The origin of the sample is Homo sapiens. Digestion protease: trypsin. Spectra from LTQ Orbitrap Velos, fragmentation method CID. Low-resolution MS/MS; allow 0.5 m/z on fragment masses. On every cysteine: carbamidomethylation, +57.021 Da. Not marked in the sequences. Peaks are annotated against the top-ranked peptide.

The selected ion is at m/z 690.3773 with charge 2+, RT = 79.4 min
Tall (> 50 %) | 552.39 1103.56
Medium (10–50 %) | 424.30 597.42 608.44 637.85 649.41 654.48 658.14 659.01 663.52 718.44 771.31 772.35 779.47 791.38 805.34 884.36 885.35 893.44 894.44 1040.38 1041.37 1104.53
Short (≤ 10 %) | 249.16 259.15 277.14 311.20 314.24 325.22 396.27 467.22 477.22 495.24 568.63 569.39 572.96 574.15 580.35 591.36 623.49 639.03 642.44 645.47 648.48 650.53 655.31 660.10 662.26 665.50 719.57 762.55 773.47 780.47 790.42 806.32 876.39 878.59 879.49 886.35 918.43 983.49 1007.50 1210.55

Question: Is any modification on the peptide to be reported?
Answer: Yes. The peptide carries the following: oxidation on M1 and a heavy SILAC label on K12.

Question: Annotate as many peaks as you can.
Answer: 325.22: y3 +AVK[Label:13C(6)15N(2)], 424.30: y4 +V, 552.39: y5 +Q, 665.50: y6 +L, 779.47: y7 +N, 893.44: y8 +N, 1103.56: y10 +PL, 277.14: b2 +M[Oxidation]E, 648.48: y6-17, 876.39: y8-17, 259.15: b2-18, 249.16: a2, 780.47: y7 iso1, 894.44: y8 iso1, 1104.53: y10 iso1

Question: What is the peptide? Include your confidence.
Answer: M[Oxidation]EPLNNLQVAVK[Label:13C(6)15N(2)]
Probability correct: 99%